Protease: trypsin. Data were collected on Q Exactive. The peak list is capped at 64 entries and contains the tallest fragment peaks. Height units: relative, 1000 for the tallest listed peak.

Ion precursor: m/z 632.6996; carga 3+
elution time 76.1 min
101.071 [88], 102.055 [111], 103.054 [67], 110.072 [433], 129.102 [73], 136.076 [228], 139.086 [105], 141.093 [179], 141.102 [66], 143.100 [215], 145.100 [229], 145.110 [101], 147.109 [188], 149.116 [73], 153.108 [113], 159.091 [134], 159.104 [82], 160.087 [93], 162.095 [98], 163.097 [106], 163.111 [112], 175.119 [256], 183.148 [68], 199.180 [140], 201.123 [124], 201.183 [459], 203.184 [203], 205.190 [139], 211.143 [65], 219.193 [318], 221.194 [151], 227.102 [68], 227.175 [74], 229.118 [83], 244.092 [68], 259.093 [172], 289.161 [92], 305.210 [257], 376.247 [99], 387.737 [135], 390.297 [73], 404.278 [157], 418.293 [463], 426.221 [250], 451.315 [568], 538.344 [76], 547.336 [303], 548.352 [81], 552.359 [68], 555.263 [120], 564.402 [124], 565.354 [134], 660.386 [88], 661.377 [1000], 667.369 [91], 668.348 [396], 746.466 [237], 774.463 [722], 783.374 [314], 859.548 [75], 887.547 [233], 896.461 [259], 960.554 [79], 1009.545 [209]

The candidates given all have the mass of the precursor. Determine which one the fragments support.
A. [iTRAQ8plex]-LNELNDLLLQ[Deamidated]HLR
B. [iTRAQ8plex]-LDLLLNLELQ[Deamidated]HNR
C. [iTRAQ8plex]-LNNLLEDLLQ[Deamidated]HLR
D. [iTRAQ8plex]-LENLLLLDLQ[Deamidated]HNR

D = [iTRAQ8plex]-LENLLLLDLQ[Deamidated]HNR.

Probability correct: 99%
Annotation:
ion	m/z
immonium E	102.06
immonium H	110.07
y1	175.12
internal-LL-CO	199.18
internal-LD-CO	201.12
internal-LL	227.18
internal-LD	229.12
internal-EN	244.09
y2	289.16
intact tag	305.21
a1	390.30
b1	418.29
y3	426.22
b2	547.34
y4	555.26
b3	661.38
y5	668.35
a4	746.47
b4	774.46
y6	783.37
b5	887.55
y7	896.46
y8	1009.55